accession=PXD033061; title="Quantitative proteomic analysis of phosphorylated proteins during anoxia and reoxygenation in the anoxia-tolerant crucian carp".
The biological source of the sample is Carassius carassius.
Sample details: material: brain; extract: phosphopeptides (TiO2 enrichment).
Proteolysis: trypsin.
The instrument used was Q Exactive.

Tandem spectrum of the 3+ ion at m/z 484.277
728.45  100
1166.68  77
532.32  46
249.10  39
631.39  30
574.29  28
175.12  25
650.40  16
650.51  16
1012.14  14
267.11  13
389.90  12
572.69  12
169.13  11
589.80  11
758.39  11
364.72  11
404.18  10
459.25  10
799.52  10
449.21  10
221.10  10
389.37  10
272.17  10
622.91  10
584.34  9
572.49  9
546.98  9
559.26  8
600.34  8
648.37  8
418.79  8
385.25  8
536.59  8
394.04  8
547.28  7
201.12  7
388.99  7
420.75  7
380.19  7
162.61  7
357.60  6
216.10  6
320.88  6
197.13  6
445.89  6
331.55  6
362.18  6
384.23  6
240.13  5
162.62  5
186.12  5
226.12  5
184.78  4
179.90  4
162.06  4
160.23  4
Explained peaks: 169.13 (int PV-28); 175.12 (y1); 197.13 (int PV); 201.12 (int LS); 216.10 (int SQ); 249.10 (b2-18); 267.11 (b2); 272.17 (y2); 362.18 (b3-18); 364.72 (y6^2); 380.19 (b3); 385.25 (y3); 449.21 (b4-18); 532.32 (y4); 584.34 (y10-17^2); 631.39 (y5); 728.45 (y6)
Hits:
1. EHLSQKPVFLPR (prob. 99%)
Modified residues: none | Calculated monoisotopic mass: 1449.8092 Da | Intensity explained: 45% | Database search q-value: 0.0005 | Order taken from the database: E1-H2, S4-K6